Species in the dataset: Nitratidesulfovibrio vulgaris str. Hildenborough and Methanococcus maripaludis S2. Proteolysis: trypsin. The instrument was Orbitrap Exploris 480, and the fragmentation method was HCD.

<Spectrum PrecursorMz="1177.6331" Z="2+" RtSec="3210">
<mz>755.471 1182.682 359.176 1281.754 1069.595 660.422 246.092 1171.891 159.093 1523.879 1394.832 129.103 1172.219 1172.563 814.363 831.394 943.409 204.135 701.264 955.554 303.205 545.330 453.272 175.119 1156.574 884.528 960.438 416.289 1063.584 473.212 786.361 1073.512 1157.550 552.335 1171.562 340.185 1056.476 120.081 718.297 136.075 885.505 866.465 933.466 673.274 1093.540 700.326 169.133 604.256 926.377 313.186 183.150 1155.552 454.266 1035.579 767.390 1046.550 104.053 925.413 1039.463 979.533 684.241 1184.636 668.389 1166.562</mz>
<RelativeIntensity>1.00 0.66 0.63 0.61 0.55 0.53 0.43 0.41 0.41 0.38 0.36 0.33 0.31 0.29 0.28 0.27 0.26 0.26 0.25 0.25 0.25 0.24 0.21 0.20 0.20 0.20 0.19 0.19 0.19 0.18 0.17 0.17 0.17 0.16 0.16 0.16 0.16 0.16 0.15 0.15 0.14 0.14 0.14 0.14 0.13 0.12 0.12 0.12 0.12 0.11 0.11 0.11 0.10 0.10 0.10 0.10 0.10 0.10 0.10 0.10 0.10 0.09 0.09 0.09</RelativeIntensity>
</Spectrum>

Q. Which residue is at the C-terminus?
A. It is lysine (K).

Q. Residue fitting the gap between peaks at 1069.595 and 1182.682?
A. A residue mass of 113.084, that of leucine or isoleucine (L/I), matches the observed gap of 113.087.

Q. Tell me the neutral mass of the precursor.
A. Applying (m/z − 1.00728) × 2 yields 2353.252 Da.

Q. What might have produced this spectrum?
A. MNLMNNLEIVLNAEPIEIVGK - very strong, 99%

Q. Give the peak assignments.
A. y7+ (755.471) | y11+ (1182.682) | b3+ (359.176) | y12+ (1281.754) | y10+ (1069.595) | b2+ (246.092) | y14+ (1523.879) | y13+ (1394.832) | y1-H2O+ (129.103) | b7-NH3+ (814.363) | b7+ (831.394) | b8-NH3+ (943.409) | y2+ (204.135) | y9+ (955.554) | y3+ (303.205) | y5+ (545.330) | internal-PIEI (453.272) | b8+ (960.438) | y4+ (416.289) | b9+ (1073.512) | b6+ (718.297) | b5+ (604.256) | b10-NH3+ (1155.552) | imm(M) (104.053)

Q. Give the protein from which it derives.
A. Thioredoxin reductase (trxB, Q6LYN1, Methanococcus maripaludis), residues 186 to 206.

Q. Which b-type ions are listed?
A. b2, b3, b5, b6, b7, b8 and b9.